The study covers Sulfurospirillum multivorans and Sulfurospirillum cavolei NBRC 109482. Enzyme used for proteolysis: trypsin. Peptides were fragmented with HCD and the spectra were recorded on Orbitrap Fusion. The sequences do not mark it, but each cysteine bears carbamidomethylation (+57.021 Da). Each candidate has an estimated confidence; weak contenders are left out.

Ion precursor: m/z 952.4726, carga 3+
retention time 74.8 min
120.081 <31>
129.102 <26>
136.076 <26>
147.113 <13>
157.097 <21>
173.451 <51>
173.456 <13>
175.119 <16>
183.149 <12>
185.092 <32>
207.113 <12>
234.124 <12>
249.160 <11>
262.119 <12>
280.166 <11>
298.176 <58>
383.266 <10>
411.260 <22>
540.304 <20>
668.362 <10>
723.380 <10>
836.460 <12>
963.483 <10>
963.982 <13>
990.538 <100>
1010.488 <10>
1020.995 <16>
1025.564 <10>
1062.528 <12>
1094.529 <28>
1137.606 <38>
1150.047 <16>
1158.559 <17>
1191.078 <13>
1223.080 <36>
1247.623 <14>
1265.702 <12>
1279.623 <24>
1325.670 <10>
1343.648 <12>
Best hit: SPILEQFDNEAM(+15.99)AQKFPGLSFNVTR 99%
Precursor error: -0.0 ppm | Explained intensity: 76% | Taxon: Sulfurospirillum multivorans | Residues whose order the peaks leave open: S1-P2, N9-Q14, P17-G18, S20-T24
Peaks accounted for:
* 120.081 = imm. F
* 157.097 = a2
* 175.119 = y1
* 185.092 = b2
* 234.124 = int(FN-CO)
* 262.119 = int(FN)
* 280.166 = b3-H2O
* 298.176 = b3
* 383.266 = a4
* 411.260 = b4
* 540.304 = b5
* 668.362 = b6
* 723.380 = y6
* 836.460 = y7
* 963.483 = y17++
* 963.982 = y17++ isotope
* 990.538 = y9
* 1010.488 = b18++
* 1020.995 = y18++
* 1062.528 = y19-CH4SO++
* 1094.529 = y19++
* 1137.606 = y10
* 1150.047 = y20-NH3++
* 1158.559 = y20++
* 1191.078 = y21-CH4SO++
* 1223.080 = y21++
* 1247.623 = y22-CH4SO++
* 1265.702 = y11
* 1279.623 = y22++